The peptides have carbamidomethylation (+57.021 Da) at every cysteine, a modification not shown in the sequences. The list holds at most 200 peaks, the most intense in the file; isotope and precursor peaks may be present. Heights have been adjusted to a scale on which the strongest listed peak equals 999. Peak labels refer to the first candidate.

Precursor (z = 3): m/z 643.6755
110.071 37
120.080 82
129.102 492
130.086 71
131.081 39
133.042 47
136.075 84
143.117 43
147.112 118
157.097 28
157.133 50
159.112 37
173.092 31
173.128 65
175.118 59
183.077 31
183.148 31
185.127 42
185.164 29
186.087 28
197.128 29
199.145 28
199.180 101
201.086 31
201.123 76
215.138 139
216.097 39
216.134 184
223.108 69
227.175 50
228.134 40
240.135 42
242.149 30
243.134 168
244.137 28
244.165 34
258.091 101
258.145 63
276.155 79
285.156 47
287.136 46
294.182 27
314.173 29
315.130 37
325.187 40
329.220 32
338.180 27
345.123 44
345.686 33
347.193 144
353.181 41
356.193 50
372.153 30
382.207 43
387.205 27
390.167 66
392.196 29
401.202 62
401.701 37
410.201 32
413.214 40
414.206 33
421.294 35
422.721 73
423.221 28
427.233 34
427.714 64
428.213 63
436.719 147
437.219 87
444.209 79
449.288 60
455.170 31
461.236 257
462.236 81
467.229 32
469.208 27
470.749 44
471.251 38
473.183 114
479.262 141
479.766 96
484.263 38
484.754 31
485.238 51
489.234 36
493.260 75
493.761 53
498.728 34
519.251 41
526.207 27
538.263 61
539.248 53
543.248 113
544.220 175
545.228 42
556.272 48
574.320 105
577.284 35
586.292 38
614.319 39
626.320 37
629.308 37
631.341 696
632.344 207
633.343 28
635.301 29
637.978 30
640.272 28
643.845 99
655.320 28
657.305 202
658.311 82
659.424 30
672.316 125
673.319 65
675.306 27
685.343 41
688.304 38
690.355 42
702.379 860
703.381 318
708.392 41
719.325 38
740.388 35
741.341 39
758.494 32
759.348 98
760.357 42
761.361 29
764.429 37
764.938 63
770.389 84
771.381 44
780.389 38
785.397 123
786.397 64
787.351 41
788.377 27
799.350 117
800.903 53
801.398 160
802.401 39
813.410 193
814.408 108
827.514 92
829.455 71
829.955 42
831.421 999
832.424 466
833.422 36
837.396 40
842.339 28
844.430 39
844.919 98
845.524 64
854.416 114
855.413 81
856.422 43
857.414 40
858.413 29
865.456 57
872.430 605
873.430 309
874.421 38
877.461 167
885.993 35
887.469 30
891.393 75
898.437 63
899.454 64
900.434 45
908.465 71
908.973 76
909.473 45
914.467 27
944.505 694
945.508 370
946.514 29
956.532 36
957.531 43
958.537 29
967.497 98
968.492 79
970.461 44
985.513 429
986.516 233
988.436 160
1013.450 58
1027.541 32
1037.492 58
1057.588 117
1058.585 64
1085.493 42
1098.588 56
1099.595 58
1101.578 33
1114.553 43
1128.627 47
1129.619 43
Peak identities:
* 147.112 = y1
* 276.155 = y2
* 347.193 = y3
* 461.236 = y4
* 574.320 = y5
* 631.341 = y6
* 702.379 = y7
* 831.421 = y8
* 944.505 = y9
* 1057.588 = y10
* 1128.627 = y11
* 800.903 = y15++
* 908.465 = y17++
* 201.123 = b2
* 329.220 = b3
* 801.398 = b7
* 401.202 = b7++
* 872.430 = b8
* 436.719 = b8++
* 985.513 = b9
* 493.260 = b9++
* 614.319 = b11++
* 129.102 = y1-H2O
* 130.086 = y1-NH3
* 258.145 = y2-H2O
* 444.209 = y4-NH3
* 813.410 = y8-H2O
* 899.454 = y17-H2O++
* 655.320 = b6-H2O
* 392.196 = b7-H2O++
* 854.416 = b8-H2O
* 427.714 = b8-H2O++
* 967.497 = b9-H2O
* 173.128 = a2
* 844.430 = a8
* 157.133 = int(AL-CO)
* 173.092 = int(EA-CO)
* 183.077 = int(EA-H2O)
* 185.127 = int(AL)
* 186.087 = int(NA)
* 199.180 = int(LL-CO)
* 201.086 = int(EA)
* 215.138 = int(LE-CO)
* 216.097 = int(SQ)
* 216.134 = int(SK)
* 227.175 = int(LL)
* 228.134 = int(LN)
* 242.149 = int(AGL)
* 243.134 = int(LE)
* 258.091 = int(PC)
* 285.156 = int(GLN)
* 287.136 = int(SQA)
* 314.173 = int(LEA)
* 315.130 = int(NAE)
* 345.123 = int(PCS)
* 356.193 = int(AGLN)
* 428.213 = int(LNAE)
* 473.183 = int(PCSQ)
* 544.220 = int(PCSQA)
* 657.305 = int(PCSQAL)
* 133.042 = imm(C(cam))
* 244.137 = int(LE) 13C
* 401.701 = b7++ 13C
* 437.219 = b8++ 13C
* 462.236 = y4 13C
* 493.761 = b9++ 13C
* 545.228 = int(PCSQA) 13C
* 632.344 = y6 13C
* 633.343 = y6 13C2
* 658.311 = int(PCSQAL) 13C
* 703.381 = y7 13C
* 802.401 = b7 13C
* 814.408 = y8-H2O 13C
* 832.424 = y8 13C
* 833.422 = y8 13C2
* 855.413 = b8-H2O 13C
* 856.422 = b8-H2O 13C2
* 873.430 = b8 13C
* 908.973 = y17++ 13C
* 909.473 = y17++ 13C2
* 945.508 = y9 13C
* 946.514 = y9 13C2
* 968.492 = b9-H2O 13C
* 986.516 = b9 13C
* 1058.585 = y10 13C
Best candidate: ISKPCSQALLEAGLNAEK, very strong, 99%
Modifications: only the fixed ones; Calculated monoisotopic mass: 1928.0037 Da; Share of listed intensity explained: 68%; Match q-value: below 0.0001; Precursor neutral mass: 1928.005 Da

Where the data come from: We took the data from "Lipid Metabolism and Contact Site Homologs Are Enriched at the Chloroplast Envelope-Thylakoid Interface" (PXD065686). The material is from Lathyrus oleraceus. The study asks how lipids move from the chloroplast envelope to the thylakoid membrane, testing for direct membrane contacts. Pea chloroplast membranes were split into inner envelope and thylakoid fractions and then separated on continuous sucrose gradients. Serial gradient fractions were profiled by proteomics to find proteins enriched in an intermediate-density membrane population. Sample conditions: material: chloroplast membrane fraction; extract: sucrose gradient membrane fraction, in-gel tryptic digest. The protease here was trypsin. For these measurements the instrument was Orbitrap Eclipse.